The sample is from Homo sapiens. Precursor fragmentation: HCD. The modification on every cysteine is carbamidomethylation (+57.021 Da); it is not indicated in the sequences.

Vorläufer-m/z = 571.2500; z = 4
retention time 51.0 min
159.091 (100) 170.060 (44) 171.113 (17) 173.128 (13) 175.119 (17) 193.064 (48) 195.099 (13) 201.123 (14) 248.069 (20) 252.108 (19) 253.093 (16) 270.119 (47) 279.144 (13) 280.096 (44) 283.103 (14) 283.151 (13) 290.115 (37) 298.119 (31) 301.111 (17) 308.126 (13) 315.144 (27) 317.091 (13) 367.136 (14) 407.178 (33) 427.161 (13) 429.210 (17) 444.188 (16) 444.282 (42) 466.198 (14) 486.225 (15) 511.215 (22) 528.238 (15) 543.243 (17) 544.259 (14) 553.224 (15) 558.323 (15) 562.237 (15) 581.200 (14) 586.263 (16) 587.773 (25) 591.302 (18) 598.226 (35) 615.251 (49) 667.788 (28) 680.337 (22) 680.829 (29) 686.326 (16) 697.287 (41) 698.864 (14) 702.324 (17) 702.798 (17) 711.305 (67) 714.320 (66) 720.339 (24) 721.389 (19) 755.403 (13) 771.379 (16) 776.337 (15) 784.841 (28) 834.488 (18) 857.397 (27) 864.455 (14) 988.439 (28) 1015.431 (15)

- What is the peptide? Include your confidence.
  WQEGNVFSCSVMHEALHNH (confidence 99%)

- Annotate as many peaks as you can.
  - immonium W, 159.091
- int(SC), 248.069
- y2-H2O, 252.108
- y2-NH3, 253.093
- y2, 270.119
- int(EGN-H2O), 283.103
- b2-NH3, 298.119
- int(EGN), 301.111
- b2, 315.144
- y3, 407.178
- b3-NH3, 427.161
- b3, 444.188
- y9++, 544.259
- y10++, 587.773
- y5, 591.302
- b5-NH3, 598.226
- b5, 615.251
- y11++, 667.788
- a6, 686.326
- b6-NH3, 697.287
- y6-H2O, 702.324
- y12-NH3++, 702.798
- y12++, 711.305
- b6, 714.320
- y6, 720.339
- y13++, 784.841
- y7, 857.397
- y8, 988.439

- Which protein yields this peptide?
  Immunoglobulin heavy constant gamma 4 (IGHG4, P01861), residues 297 to 315.

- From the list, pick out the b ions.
  b2, b3, b5 and b6.

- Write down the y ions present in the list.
  y2, y3, y5, y6, y7, y8, y9, y10, y11, y12 and y13.